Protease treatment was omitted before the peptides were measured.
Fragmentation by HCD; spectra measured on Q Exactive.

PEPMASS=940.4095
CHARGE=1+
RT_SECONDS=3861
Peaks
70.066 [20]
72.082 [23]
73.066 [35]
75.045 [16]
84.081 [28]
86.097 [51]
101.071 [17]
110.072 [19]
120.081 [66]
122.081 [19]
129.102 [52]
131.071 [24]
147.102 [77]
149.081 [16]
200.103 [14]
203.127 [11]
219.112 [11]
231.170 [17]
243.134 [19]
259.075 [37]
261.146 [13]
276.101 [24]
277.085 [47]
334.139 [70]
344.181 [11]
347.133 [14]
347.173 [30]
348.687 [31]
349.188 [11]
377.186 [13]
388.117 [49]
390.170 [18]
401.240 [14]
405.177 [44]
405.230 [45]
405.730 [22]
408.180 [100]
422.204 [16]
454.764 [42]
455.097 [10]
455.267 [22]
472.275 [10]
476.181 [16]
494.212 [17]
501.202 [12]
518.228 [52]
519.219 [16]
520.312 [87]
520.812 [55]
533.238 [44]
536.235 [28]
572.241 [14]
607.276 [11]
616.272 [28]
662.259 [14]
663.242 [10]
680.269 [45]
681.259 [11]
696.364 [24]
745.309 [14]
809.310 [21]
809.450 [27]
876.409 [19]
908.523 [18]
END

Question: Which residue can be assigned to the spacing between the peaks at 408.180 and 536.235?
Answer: It works out to 128.055, which fits glutamine (Q) (residue mass 128.059).

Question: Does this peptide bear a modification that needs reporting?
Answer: Reportable modification: yes; oxidation on M6.

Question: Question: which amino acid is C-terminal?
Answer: Leucine or isoleucine, symbol L/I.

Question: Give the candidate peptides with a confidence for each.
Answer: ADFAQM[Oxidation]EL
Confidence: confident, 99%
Alternative assignments: none in contention

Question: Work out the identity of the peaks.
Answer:
- immonium L/I, 86.097
- immonium Q, 101.071
- immonium F, 120.081
- y(2)-H2O, 243.134
- y(2), 261.146
- b(3), 334.139
- y(3)-CH4SO, 344.181
- int FAQ, 347.173
- y(3)-H2O, 390.170
- b(4), 405.177
- y(3), 408.180
- int AQM[Oxidation]E, 476.181
- y(4)-H2O, 518.228
- y(4)-NH3, 519.219
- b(5), 533.238
- y(4), 536.235
- y(5), 607.276
- b(6)-CH4SO, 616.272
- b(6)-H2O, 662.259
- b(6)-NH3, 663.242
- b(6), 680.269
- b(7), 809.310
- parent-CH4SO, 876.409

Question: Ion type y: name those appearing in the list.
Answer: y2, y3, y4 and y5.

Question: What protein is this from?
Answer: Conserved oligomeric Golgi complex subunit 5 (COG5, Q9UP83), residues 724 to 731.

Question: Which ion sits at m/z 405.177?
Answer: m/z: 405.177 | Ion: b(4) | Description: the first 4 residues (ADFA), charge 1+